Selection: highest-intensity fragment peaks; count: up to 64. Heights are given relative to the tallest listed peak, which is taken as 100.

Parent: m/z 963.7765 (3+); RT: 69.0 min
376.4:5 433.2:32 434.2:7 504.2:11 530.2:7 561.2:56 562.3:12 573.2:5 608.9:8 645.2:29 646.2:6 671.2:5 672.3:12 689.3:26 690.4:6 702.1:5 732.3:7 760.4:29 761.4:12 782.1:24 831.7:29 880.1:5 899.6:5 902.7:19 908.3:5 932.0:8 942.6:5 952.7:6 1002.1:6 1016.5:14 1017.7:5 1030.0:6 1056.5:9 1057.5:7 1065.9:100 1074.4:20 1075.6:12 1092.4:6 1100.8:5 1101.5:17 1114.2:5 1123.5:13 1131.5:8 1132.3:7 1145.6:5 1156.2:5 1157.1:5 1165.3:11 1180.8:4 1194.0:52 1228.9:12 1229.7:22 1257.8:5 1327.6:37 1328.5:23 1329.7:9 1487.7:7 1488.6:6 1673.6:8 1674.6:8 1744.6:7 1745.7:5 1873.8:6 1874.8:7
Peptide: [+229.1629]-GGGEDPC[+57.0215]GDGPVC[+57.0215]GEAEGQAAQGAGK[+229.1629]
Match probability: 0.99
Competing matches: none
Chemical formula: C110[13C]8H187N33[15N]2O45S2
Calculated mass: 2888.3071 Da
Error: +0.2 ppm
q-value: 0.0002
Organism: Paratrimastix pyriformis
Precursor neutral mass: 2888.308 Da
Annotation: 1065.9 b20²⁺, 561.2 y4, 1327.6 b12, 433.2 y2, 831.7 y15²⁺ or y7, 760.4 y6, 645.2 b5, 689.3 y5, 782.1 y14²⁺, 1328.5 b12 13C, 1074.4 b9 or y20²⁺, 1016.5 y9, 1123.5 y21²⁺, 672.3 y5-NH3, 562.3 y4 13C, 1228.9 b24²⁺, 761.4 y6 13C, 1165.3 b22²⁺, 504.2 y3, 1056.5 b20-H2O²⁺ or b9-H2O, 1673.6 b15, 608.9 y11²⁺, 1131.5 b10, 1674.6 b15 13C, 434.2 y2 13C, 1487.7 b13, 1874.8 b17 13C, 1744.6 b16, 530.2 b4, 1132.3 b10 13C, 1488.6 b13 13C, 1030.0 b19²⁺, 646.2 b5 13C, 690.4 y5 13C, 1873.8 b17, 702.1 y13²⁺, 671.2 y5-H2O, 1017.7 y9 13C, 1745.7 b16 13C, 1100.8 b21²⁺, 1257.8 b25²⁺, 1145.6 y10, 880.1 y16²⁺, 573.2 y10²⁺, 376.4 y1, 899.6 y17-H2O²⁺, 908.3 y17²⁺, 1180.8 y22²⁺

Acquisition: Organism(s): Paratrimastix pyriformis. The sample: material: cells; tmt channels: differential centrifugation subcellular fractions (LOPIT). Proteins were subjected to digestion with trypsin. Instrument: Orbitrap Fusion, CID. Expect fragment mass errors of up to 0.5 m/z.